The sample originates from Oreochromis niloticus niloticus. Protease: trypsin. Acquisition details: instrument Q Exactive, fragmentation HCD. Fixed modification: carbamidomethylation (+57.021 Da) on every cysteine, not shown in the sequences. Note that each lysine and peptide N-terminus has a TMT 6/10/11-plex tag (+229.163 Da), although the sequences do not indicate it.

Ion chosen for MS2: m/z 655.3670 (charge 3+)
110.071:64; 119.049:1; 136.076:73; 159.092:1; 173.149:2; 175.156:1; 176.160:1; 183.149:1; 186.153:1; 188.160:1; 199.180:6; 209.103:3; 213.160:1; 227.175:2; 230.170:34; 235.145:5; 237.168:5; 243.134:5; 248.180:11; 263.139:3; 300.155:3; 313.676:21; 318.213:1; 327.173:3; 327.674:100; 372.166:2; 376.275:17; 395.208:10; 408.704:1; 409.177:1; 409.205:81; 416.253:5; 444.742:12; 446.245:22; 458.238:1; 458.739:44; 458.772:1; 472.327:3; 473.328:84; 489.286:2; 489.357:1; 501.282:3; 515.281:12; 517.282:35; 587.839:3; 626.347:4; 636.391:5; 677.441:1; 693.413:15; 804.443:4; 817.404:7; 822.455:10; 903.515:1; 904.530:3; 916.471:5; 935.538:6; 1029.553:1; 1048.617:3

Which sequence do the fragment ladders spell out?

For precursor m/z 655.3670 and charge 3+: neutral mass 1963.079 Da.

The y-ion series, read from the C-terminus, with a start of 19.018 (water plus a proton):
y1 376.275: +357.257 = K(+229.16)
y2 473.328: +97.053 = P
y3 636.391: +163.063 = Y
y4 693.413: +57.022 = G
y5 822.455: +129.042 = E
y6 935.538: +113.083 = L/I
y7 1048.617: +113.079 = L/I
Spacing between the final y ion and MH+: 915.47 = residues left unassigned

From the N-terminus, the b series, with one proton (1.007) as its origin:
b2 446.245: +445.238 = perhaps D + T, or E + S, after taking off the terminal +229.16 (order unknown)
b3 517.282: +71.037 = A
b5 817.404: +300.122 = perhaps H + Y, or N + W (order unknown)
b6 916.471: +99.067 = V
b7 1029.553: +113.082 = L/I

That gives [445.238]A[300.122]VLLEGYPK; these steps do not settle the rest. Any L could be I.

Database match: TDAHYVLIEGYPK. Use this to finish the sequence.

- (+229.16)-TD: calculated 445.238, observed 445.238
- HY: calculated 300.122, observed 300.122
The whole peptide comes to 1963.082 Da, against 1963.079 measured.

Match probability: 0.99
Fragment assignments: 376.28 (y1) | 473.33 (y2) | 237.17 (y2++) | 636.39 (y3) | 693.41 (y4) | 822.46 (y5) | 935.54 (y6) | 1048.62 (y7) | 446.25 (b2) | 517.28 (b3) | 327.67 (b4++) | 817.40 (b5) | 409.21 (b5++) | 916.47 (b6) | 458.74 (b6++) | 1029.55 (b7) | 515.28 (b7++) | 804.44 (y5-H2O) | 489.29 (a3) | 199.18 (LI-CO internal) | 209.10 (AH internal) | 213.16 (VL internal) | 227.18 (LI internal) | 235.15 (YV-CO internal) | 243.13 (IE internal) | 263.14 (YV internal) | 300.16 (IEG internal) | 372.17 (AHY internal) | 110.07 (imm H) | 136.08 (imm Y) | 230.17 (cleaved tag)